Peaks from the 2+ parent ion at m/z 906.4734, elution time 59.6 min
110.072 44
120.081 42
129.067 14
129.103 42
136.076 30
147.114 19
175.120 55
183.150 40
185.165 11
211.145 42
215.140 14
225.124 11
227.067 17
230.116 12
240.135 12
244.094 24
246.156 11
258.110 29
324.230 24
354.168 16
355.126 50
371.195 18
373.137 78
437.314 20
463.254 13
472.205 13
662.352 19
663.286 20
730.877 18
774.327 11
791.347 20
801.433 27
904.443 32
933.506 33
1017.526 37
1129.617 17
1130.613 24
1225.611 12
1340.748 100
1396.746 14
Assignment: EDQVPLIIIQTNDGEK, 99%
Mass error: +0.5 ppm
Bond coverage: 6 of 15
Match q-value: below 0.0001
Measured neutral mass: 1810.932 Da
Order not shown by the fragments: E1-Q3, P5-L6, I9-E15
Peak labels: 147.114 y1 +K, 904.443 y8, 1017.526 y9 +I, 1130.613 y10 +I, 1340.748 y12 +PL, 373.137 b3 +EDQ, 472.205 b4 +V, 129.103 y1-H2O, 774.327 y7-NH3, 227.067 b2-H2O, 355.126 b3-H2O, 183.150 int. PL-CO, 211.145 int. PL, 230.116 int. QT, 244.094 int. DQ, 324.230 int. PLI, 437.314 int. PLII

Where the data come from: Digestion of the proteins employed trypsin. Method used for fragmentation: HCD.